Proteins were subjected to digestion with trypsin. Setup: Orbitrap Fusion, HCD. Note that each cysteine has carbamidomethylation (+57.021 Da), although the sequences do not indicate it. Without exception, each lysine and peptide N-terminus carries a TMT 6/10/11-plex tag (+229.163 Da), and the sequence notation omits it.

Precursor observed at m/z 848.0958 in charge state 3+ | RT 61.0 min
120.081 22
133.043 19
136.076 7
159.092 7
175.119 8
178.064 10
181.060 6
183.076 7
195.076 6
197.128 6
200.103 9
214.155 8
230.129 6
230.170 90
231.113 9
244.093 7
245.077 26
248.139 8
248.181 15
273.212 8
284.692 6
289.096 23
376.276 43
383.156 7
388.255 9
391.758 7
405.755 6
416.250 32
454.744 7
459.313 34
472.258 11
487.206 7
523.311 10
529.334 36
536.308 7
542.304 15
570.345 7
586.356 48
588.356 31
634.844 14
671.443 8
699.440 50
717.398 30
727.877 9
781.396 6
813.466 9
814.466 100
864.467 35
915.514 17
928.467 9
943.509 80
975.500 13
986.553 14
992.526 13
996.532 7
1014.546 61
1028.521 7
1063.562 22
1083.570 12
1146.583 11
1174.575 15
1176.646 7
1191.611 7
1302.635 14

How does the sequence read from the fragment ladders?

The precursor at m/z 848.0958 with charge 3+ has a neutral mass of 2541.266 Da.

y series, read from the C-terminus, beginning at water plus a proton (19.018):
y1 376.276: +357.258 = K(+229.16)
y2 523.311: +147.035 = M(+15.99)
y4 781.396: +258.085 = possibly E + E
y5 928.467: +147.071 = F
Going from the last y ion to the whole peptide (MH+): 1613.81 = an unassigned stretch

From a start of one proton (1.007), the b ions read from the N-terminal end:
b1 416.250: +415.243 = W with the terminal +229.16
b2 529.334: +113.084 = L/I
b3 586.356: +57.022 = G
b4 699.440: +113.084 = L/I
b5 814.466: +115.026 = D
b6 943.509: +129.043 = E
b7 1014.546: +71.037 = A
b8 1174.575: +160.029 = C(+57.02)
b9 1302.635: +128.060 = Q

From b 1302.635, y 928.467 and the neutral mass: 312.18 = an unassigned stretch

Putting the steps together: WLGLDEACQ{312.18}F{258.085}M[Oxidation]K. This is not a full sequence. Read L as L or I.

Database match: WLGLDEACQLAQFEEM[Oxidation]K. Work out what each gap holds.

LAQ accounts for the 312.18 gap (calc. 312.180).
EE accounts for the 258.085 gap (calc. 258.085).
Its calculated mass is 2541.265 Da, and the precursor gives 2541.266.

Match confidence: 99%
Fragment annotation:
* 814.466 = b5
* 230.170 = tag ion
* 943.509 = b6
* 1014.546 = b7
* 699.440 = b4
* 586.356 = b3
* 376.276 = y1
* 529.334 = b2
* 864.467 = y5-CH4SO
* 459.313 = y2-CH4SO
* 416.250 = b1
* 588.356 = y3-CH4SO
* 717.398 = y4-CH4SO
* 245.077 = int. DE
* 289.096 = int. CQ
* 1063.562 = y7-CH4SO
* 120.081 = imm(F)
* 133.043 = imm(C(cam))
* 915.514 = a6
* 1174.575 = b8
* 1302.635 = b9
* 986.553 = a7
* 992.526 = y6-CH4SO
* 1146.583 = a8
* 523.311 = y2
* 388.255 = a1
* 928.467 = y5
* 200.103 = int. AQ
* 671.443 = a4
* 159.092 = imm(W)
* 996.532 = b7-H2O
* 1176.646 = y8-CH4SO
* 781.396 = y4